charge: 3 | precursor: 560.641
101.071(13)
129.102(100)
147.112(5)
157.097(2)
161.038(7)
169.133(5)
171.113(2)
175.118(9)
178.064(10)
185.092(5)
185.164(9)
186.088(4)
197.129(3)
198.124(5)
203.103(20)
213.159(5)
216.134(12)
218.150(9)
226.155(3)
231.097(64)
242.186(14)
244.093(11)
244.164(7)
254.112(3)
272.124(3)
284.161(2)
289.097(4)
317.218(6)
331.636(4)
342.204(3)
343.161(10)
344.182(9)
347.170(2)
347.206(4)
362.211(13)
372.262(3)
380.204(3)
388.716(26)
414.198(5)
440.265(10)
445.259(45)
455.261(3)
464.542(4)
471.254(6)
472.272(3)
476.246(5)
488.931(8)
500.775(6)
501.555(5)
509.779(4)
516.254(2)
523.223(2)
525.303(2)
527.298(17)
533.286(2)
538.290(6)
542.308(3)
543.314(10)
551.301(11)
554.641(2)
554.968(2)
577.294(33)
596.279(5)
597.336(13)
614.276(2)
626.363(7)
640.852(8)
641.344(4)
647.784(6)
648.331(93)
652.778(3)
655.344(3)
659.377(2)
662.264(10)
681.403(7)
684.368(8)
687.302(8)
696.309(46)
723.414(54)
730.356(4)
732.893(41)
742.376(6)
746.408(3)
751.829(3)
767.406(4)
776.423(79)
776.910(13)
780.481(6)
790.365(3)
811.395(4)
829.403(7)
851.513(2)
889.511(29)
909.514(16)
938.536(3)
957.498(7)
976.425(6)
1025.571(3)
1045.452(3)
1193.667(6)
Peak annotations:
- y1, 175.118
- y4, 440.265
- y5, 527.298
- y6, 626.363
- y7, 723.414
- y7++, 362.211
- y8, 851.513
- y9, 938.536
- y10, 1025.571
- y12, 1193.667
- y12++, 597.336
- y13++, 640.852
- y14++, 684.368
- y15++, 732.893
- y15+++, 488.931
- y16++, 776.423
- b2, 216.134
- b3++, 157.097
- b7, 655.344
- b8, 742.376
- b9, 829.403
- b10, 957.498
- y16-H2O++, 767.406
- b2-H2O, 198.124
- b9-H2O, 811.395
- p-H2O+++, 554.641
- p-NH3+++, 554.968
- internal SPS-H2O, 254.112
- internal SPS, 272.124
- internal PVS, 284.161
- internal SSPA, 343.161
- internal PASSK, 471.254
Leading candidate: KSPSSPASSKPVSPPAR
Match confidence: near certain
Modified residues: none; Elemental formula: C72H122N22O24; Calculated monoisotopic mass: 1678.9002 Da; Explained intensity: 32%; Bonds covered: 13 of 16; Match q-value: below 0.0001; Protein: Thioredoxin domain-containing protein (Amuc_1635, B2UM11); Position in protein: 373-389; Organism: Akkermansia muciniphila; Order not shown by the fragments: P6-A7, P14-A16
Likely also present: CGQPCSKGEKPCDCPK/3 at m/z 560.57, with y1 147.112, b2 161.038, y2 244.164, b3 289.097, y6 662.264, y7 790.365, y9 976.425

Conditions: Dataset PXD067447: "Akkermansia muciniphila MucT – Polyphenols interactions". organism=Akkermansia muciniphila ATCC BAA-835. Sample conditions: strain: MucT (ATCC BAA-835); material: cells; medium: basal medium; treatment: vehicle control; time: 12 h. Enzymatic digestion was performed using trypsin. How were the spectra acquired? On Orbitrap Exploris 480, using HCD.